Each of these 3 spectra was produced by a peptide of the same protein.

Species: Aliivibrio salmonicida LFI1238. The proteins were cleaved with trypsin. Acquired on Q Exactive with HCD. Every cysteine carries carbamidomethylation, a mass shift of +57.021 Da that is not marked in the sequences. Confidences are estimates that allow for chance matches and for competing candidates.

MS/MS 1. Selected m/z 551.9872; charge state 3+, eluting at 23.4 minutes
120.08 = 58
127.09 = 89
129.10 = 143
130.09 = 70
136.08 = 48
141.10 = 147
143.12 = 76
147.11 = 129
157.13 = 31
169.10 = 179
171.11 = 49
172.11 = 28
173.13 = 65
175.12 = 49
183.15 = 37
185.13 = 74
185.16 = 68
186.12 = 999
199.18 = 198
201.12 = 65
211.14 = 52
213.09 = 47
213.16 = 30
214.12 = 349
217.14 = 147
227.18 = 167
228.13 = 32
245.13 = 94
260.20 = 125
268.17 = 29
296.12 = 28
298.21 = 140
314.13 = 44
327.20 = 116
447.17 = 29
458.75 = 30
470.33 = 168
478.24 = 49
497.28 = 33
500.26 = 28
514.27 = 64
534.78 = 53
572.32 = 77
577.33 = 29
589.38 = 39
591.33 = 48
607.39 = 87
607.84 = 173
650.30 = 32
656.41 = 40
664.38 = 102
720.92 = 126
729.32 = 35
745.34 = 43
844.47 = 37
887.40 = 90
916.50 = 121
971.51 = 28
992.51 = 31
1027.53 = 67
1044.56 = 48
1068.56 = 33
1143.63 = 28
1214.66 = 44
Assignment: NVLIAVQGHDHPLLK
Certainty: firm, 99%
Peak labels: y1 (147.11), y2 (260.20), y4 (470.33), y5 (607.39), y8 (916.50), y8++ (458.75), y9 (1044.56), y10 (1143.63), y10++ (572.32), y11 (1214.66), y11++ (607.84), y12++ (664.38), y13++ (720.92), b2 (214.12), b3 (327.20), y1-H2O (129.10), y1-NH3 (130.09), y9-NH3 (1027.53), y9-NH3++ (514.27), a2 (186.12), internal-AV-CO (143.12), internal-IA-CO (157.13), internal-AV (171.11), internal-PL-CO (183.15), internal-IA (185.13), internal-VL-CO (185.16), internal-LI-CO (199.18), internal-PL (211.14), internal-VL (213.16), internal-LI (227.18), internal-VQ (228.13), internal-LIA (298.21), internal-GHDH (447.17)

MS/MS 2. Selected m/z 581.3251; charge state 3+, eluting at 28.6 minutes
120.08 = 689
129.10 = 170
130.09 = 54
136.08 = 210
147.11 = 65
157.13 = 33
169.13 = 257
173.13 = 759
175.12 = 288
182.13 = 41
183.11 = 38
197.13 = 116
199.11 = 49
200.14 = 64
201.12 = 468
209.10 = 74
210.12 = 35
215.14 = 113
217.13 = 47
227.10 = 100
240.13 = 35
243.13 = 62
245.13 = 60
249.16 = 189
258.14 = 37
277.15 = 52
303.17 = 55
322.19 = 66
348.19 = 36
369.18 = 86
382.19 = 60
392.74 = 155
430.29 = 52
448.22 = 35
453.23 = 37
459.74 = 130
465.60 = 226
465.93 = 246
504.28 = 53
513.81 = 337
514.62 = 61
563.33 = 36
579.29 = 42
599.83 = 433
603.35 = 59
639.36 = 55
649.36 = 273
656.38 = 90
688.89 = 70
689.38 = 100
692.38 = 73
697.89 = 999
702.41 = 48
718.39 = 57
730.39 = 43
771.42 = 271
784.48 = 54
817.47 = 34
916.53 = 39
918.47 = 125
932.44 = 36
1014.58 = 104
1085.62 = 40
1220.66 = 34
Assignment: SLFPVGDLEKPEVRR
Certainty: firm, 99%
Peak labels: y1 (175.12), y3 (430.29), y5 (656.38), y6 (784.48), y6++ (392.74), y8++ (513.81), y10++ (599.83), y11++ (649.36), y12++ (697.89), y12+++ (465.60), y13++ (771.42), y13+++ (514.62), b2 (201.12), b3 (348.19), y5-NH3 (639.36), y12-H2O++ (688.89), y12-NH3++ (689.38), b2-H2O (183.11), a2 (173.13), internal-PV-CO (169.13), internal-PV (197.13), internal-PE-CO (199.11), internal-LE-CO (215.14), internal-FP-CO (217.13), internal-PE (227.10), internal-EK-H2O (240.13), internal-LE (243.13), internal-FP (245.13), internal-EK (258.14), internal-PVGD (369.18), F immonium (120.08), y12+++ iso1 (465.93)

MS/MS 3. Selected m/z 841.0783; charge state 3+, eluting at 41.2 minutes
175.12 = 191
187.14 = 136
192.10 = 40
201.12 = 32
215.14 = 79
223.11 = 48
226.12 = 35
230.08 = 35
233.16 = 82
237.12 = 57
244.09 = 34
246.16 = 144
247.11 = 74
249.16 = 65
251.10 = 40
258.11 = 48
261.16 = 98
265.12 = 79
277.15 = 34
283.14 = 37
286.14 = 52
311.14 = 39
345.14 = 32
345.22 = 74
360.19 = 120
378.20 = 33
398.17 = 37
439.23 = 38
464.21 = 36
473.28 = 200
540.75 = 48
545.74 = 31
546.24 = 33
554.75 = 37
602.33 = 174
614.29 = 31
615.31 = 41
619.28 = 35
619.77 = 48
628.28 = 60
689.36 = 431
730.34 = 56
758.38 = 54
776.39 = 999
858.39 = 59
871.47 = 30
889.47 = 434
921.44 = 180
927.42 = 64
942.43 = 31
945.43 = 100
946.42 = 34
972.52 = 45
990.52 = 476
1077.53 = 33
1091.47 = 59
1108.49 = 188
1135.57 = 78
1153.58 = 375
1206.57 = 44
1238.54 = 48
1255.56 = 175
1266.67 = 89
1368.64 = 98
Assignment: GLDSNKDQSYFLYTLSSEQVAR
Certainty: firm, 99%
Peak labels: y1 (175.12), y2 (246.16), y3 (345.22), y4 (473.28), y5 (602.33), y6 (689.36), y7 (776.39), y8 (889.47), y9 (990.52), y10 (1153.58), y11 (1266.67), b3 (286.14), b6 (615.31), b7 (730.34), b8 (858.39), b9 (945.43), b10 (1108.49), b10++ (554.75), b11 (1255.56), b11++ (628.28), b12 (1368.64), y7-H2O (758.38), y8-H2O (871.47), y9-H2O (972.52), y10-H2O (1135.57), b9-H2O (927.42), b9-H2O++ (464.21), b10-NH3 (1091.47), b10-H2O++ (545.74), b11-NH3 (1238.54), b11-H2O++ (619.28), b11-NH3++ (619.77), internal-TL-CO (187.14), internal-LS (201.12), internal-TL (215.14), internal-SY-CO (223.11), internal-FL-CO (233.16), internal-YT-CO (237.12), internal-DQ (244.09), internal-YT-H2O (247.11), internal-LY-CO (249.16), internal-SY (251.10), internal-EQ (258.11), internal-FL (261.16), internal-YT (265.12), internal-LY (277.15), internal-YF-CO (283.14), internal-YF (311.14), internal-SEQ (345.14), internal-LYT-H2O (360.19), internal-LYT (378.20), internal-SYF (398.17), b10-H2O++ iso1 (546.24)

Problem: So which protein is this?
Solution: tRNA-specific 2-thiouridylase MnmA (trmU, B6EIL2).

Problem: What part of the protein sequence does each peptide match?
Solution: GLDSNKDQSYFLYTLSSEQVAR (152-173), SLFPVGDLEKPEVRR (174-188), NVLIAVQGHDHPLLK (279-293).

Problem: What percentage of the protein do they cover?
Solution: Coverage = 52/374 residues = 14%.